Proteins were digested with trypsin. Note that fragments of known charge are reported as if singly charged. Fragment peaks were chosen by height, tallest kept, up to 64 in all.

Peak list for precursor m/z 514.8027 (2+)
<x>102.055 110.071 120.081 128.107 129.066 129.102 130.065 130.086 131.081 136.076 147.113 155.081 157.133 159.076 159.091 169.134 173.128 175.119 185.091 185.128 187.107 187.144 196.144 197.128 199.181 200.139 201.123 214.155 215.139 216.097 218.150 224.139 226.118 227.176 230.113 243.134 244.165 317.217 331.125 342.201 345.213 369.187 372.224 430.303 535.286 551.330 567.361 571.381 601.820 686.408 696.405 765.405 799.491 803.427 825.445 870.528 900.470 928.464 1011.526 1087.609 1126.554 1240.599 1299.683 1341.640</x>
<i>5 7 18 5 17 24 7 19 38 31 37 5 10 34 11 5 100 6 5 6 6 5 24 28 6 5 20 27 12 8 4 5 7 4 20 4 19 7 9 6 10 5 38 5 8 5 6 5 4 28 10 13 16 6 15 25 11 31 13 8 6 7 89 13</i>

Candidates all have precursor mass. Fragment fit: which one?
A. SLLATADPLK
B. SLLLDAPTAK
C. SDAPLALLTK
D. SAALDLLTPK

D

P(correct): 0.99
Peak labels:
147.113	y1+
244.165	y2+
345.213	y3+
571.381	y5+
686.408	y6+
799.491	y7+
870.528	y8+
159.076	b2+
230.113	b3+
129.102	y1-H2O+
130.086	y1-NH3+
131.081	a2+
342.201	int LDL